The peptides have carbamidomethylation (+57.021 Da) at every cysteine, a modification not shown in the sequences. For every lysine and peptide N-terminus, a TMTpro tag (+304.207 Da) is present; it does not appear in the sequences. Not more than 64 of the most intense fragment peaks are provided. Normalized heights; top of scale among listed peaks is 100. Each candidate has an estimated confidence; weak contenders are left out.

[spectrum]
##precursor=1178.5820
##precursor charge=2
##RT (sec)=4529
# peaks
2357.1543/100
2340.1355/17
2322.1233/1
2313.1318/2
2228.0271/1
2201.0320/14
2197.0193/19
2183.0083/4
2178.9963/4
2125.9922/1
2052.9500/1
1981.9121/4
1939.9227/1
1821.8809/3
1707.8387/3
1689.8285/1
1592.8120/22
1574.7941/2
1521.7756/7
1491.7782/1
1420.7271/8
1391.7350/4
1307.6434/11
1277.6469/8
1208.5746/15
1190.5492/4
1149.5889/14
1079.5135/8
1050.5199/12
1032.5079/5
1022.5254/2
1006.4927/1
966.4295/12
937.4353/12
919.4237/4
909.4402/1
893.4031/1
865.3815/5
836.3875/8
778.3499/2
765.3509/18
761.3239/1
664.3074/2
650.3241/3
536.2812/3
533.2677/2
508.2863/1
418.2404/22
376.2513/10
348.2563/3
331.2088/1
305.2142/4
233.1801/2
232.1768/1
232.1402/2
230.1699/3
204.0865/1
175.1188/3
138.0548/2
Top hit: ACNDATLVQITSNMDSVGR
Confidence in the match: firm
Could also be: none in contention
Modified residues: only the fixed ones
Elemental formula: C89[13C]7H163N27[15N]2O35S2
Error: +0.5 ppm
Share of listed intensity explained: 41%
Measured neutral mass: 2355.149 Da
Explained peaks: 175.12 is y1 | 232.14 is y2 | 331.21 is y3 | 418.24 is y4 | 533.27 is y5 | 664.31 is y6 | 778.35 is y7 | 865.38 is y8 | 966.43 is y9 | 1079.51 is y10 | 376.25 is b1 | 536.28 is b2 | 650.32 is b3 | 765.35 is b4 | 836.39 is b5 | 937.44 is b6 | 1050.52 is b7 | 1149.59 is b8 | 1277.65 is b9 | 1491.78 is b11 | 761.32 is y7-17 | 1190.55 is y11-17 | 1574.79 is y15-17 | 919.42 is b6-18 | 1032.51 is b7-18 | 348.26 is a1 | 508.29 is a2 | 909.44 is a6 | 1022.53 is a7 | 305.21 is intact tag

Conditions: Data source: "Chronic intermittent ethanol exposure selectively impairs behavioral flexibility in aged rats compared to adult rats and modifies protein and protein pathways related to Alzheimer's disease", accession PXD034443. Species sampled: Rattus norvegicus. Sample details: material: hippocampus; time: aged (70 weeks old at start); tmt mix: ethanol gavage and water gavage rats; fraction: 21. Digest: trypsin. MS/MS acquired on Q Exactive HF.